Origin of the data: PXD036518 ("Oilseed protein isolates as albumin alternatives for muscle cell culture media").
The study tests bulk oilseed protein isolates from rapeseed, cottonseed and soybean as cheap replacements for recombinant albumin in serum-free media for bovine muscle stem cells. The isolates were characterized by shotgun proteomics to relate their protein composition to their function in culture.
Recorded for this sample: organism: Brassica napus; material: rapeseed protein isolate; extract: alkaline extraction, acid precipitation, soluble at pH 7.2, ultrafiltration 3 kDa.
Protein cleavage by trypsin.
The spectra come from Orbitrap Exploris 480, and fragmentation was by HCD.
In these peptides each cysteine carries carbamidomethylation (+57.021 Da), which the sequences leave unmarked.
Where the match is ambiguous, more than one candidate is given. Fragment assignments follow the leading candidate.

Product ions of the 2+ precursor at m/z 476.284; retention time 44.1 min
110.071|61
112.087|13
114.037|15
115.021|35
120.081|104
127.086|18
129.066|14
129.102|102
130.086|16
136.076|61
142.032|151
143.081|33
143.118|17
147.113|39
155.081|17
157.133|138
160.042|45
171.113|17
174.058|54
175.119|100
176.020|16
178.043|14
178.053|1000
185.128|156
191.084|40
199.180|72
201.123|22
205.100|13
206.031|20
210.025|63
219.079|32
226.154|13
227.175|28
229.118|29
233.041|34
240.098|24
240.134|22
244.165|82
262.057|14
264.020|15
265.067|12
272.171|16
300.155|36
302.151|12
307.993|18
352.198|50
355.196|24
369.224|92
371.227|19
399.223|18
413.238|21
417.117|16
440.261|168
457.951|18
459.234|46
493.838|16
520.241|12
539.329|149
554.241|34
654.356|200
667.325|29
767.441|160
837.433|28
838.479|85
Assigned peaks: 175.119 is y1 +R, 272.171 is y2 +P, 369.224 is y3 +P, 440.261 is y4 +A, 539.329 is y5 +V, 654.356 is y6 +D, 767.441 is y7 +L, 838.479 is y8 +A, 185.128 is b2 +IA, 413.238 is b4 +LD, 352.198 is y3-NH3, 157.133 is a2, 300.155 is internal-ALD, 399.223 is internal-ALDV, 112.087 is Imm-R-NH3
Possible identities:
1. IALDVAPPR | almost certain
Modifications: none
Elemental formula: C43H74N12O12
Calculated mass: 950.5549 Da
Intensity explained: 35%
Neutral mass: 950.553 Da
Cleavage: one end was not made by the enzyme